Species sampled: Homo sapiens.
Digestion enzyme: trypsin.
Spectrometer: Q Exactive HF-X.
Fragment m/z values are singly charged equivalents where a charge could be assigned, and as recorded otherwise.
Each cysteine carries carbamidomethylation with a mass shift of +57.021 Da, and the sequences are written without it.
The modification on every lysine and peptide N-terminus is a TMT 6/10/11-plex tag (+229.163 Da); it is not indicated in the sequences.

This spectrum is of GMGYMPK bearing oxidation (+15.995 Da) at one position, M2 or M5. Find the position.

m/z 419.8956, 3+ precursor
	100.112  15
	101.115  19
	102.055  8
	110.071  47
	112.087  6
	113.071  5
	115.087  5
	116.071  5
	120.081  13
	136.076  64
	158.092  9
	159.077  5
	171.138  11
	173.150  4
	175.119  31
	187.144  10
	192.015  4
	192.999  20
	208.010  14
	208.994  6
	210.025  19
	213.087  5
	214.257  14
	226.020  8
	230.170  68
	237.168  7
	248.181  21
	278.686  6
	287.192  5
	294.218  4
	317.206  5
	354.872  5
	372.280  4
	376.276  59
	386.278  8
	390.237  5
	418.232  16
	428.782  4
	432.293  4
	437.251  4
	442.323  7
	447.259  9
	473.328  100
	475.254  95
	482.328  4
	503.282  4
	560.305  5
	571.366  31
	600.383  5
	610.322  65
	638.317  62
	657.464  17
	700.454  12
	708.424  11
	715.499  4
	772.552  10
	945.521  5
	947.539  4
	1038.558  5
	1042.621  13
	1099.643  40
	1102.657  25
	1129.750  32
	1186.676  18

With the modification on M5 there is a fit to b2 at 418.232, b3 at 475.254 and b4 at 638.317; with it on M2 there is not. The site is M5, and the peptide is written GMGYM[Oxidation]PK.

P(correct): 0.98
Peak identities: 376.276 [y1]; 473.328 [y2]; 237.168 [y2(2+)]; 287.192 [b1]; 418.232 [b2]; 475.254 [b3]; 638.317 [b4]; 390.237 [a2]; 447.259 [a3]; 610.322 [a4]; 136.076 [Y immonium]; 230.170 [tag ion]